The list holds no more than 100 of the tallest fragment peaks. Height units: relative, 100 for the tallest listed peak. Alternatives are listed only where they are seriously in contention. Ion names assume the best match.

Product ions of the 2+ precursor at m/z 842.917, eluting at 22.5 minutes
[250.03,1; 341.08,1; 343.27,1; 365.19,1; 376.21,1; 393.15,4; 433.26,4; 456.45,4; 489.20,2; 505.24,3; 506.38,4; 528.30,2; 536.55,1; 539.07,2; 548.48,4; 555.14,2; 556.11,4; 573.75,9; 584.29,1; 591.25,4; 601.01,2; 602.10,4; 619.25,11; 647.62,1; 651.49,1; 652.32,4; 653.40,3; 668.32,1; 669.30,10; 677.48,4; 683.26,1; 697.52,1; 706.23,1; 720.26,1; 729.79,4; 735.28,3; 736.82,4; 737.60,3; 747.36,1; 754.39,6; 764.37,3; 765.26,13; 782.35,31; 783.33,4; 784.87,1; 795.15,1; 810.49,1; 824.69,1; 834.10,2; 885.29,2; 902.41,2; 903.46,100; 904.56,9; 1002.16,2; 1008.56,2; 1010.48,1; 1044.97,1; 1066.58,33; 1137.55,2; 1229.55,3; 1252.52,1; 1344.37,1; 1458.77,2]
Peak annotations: 433.26 -> y2 +GK(tmt), 548.48 -> y3 +D, 677.48 -> y4 +E, 903.46 -> y6 +PE, 1066.58 -> y7 +Y, 1229.55 -> y8 +Y, 729.79 -> y10(2+) +ND, 456.45 -> b4, 619.25 -> b5 +Y, 782.35 -> b6 +Y, 602.10 -> b5-NH3, 764.37 -> b6-H2O, 765.26 -> b6-NH3, 591.25 -> a5, 754.39 -> a6, 783.33 -> b6 M+1, 904.56 -> y6 M+1
Possible peptides:
1. IINDYYPEEDGK(tmt) (0.99)
PTMs: a TMT 6/10/11-plex tag on K12
Elemental formula: C73[13C]4H114N15[15N]O26
Theoretical neutral mass: 1683.8195 Da
Explained intensity: 70%
Bond coverage: 7 of 11
Source protein: Eukaryotic translation initiation factor 3 subunit B (Eif3b, Q8JZQ9)
Organism: Mus musculus

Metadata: Organisms in this study: Homo sapiens and Mus musculus. The sample: material: sorted blood reticulocytes; method: TMT multiplexed, SPS-MS3 with FAIMS; fraction: BPRP fraction 05. Digestion of the proteins employed trypsin. The fragmentation method was CID. MS2 resolution: low (0.5 m/z tolerance).